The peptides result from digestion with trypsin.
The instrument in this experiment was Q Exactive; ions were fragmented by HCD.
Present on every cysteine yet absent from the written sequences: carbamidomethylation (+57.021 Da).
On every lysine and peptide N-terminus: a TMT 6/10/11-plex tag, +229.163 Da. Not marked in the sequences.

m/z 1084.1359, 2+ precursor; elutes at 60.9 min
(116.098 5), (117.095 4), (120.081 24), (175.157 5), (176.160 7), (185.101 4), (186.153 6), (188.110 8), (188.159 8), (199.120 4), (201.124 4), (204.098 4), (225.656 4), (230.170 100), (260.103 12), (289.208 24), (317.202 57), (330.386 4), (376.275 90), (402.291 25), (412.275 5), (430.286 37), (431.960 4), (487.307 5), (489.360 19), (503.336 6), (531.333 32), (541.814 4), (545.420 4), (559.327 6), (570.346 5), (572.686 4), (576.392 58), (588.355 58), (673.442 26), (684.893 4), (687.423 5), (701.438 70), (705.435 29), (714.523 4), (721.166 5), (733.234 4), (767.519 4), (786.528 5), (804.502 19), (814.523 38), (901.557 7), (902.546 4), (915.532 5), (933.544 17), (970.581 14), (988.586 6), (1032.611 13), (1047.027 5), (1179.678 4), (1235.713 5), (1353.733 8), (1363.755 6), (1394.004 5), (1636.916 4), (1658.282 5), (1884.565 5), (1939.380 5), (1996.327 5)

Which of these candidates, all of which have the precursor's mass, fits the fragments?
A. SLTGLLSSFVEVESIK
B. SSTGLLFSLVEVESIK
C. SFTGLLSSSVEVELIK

A
b and y ions matched: 18 for A, 9 for B and 3 for C.

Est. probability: 0.99
Fragment assignments: 230.170 [intact tag] | 376.275 [y1] | 701.438 [b5] | 576.392 [y3] | 588.355 [b4] | 317.202 [b1] | 814.523 [b6] | 430.286 [b2] | 531.333 [b3] | 705.435 [y4] | 673.442 [a5] | 402.291 [a2] | 289.208 [a1] | 120.081 [Imm-F] | 489.360 [y2] | 804.502 [y5] | 933.544 [y6] | 970.581 [b8-18] | 1032.611 [y7] | 1353.733 [y10] | 901.557 [b7] | 988.586 [b8] | 503.336 [a3] | 1363.755 [b11] | 915.532 [y6-18] | 786.528 [a6] | 570.346 [b4-18] | 412.275 [b2-18] | 687.423 [y4-18] | 201.124 [int. LS] | 1179.678 [y8]